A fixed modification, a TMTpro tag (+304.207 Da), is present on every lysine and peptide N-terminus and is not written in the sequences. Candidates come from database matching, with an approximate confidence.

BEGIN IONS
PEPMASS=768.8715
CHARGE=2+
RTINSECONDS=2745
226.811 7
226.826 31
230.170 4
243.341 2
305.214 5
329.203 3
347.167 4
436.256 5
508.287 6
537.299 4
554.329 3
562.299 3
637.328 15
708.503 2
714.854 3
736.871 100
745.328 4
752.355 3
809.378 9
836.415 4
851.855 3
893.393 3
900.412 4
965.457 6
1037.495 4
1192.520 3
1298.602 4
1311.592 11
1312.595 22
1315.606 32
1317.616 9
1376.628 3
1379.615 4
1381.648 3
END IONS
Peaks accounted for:
| m/z | ion |
|---|---|
| 508.287 | y4+ |
| 637.328 | y5+ +E |
| 752.355 | y6+ +D |
| 436.256 | b1+ +M |
| 537.299 | b2+ +T |
| 900.412 | b5+ +TM[Oxidation]D |
| 1192.520 | b7+ +EY |
| 1037.495 | y9-CH4SO+ |
| 836.415 | b5-CH4SO+ |
| 965.457 | b6-CH4SO+ |
| 736.871 | parent-CH4SO++ |
| 305.214 | whole tag |
Putative peptide: MTTM[Oxidation]DEYVAR (0.90)
Chemical formula: C58[13C]7H106N14[15N]2O22S2 | Theoretical neutral mass: 1535.7285 Da | Precursor mass error: -0.0 ppm | Explained intensity: 48% | Backbone bonds with an ion: 6 of 9 | Protein: Chaperone protein HtpG (htpG, P61184) | Residues: 404-413 | Organism: Bdellovibrio bacteriovorus

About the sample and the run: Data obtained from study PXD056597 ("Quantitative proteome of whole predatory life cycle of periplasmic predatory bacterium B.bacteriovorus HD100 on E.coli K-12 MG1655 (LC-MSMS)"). Organism of origin: Bdellovibrio bacteriovorus HD100. Sample conditions: strain: HD100 and K-12 MG1655; material: cell pellet; genotype: wild type; medium: Ca/HEPES buffer. Peptides were generated by digestion with trypsin. Mass spectrometer: Orbitrap Fusion Lumos.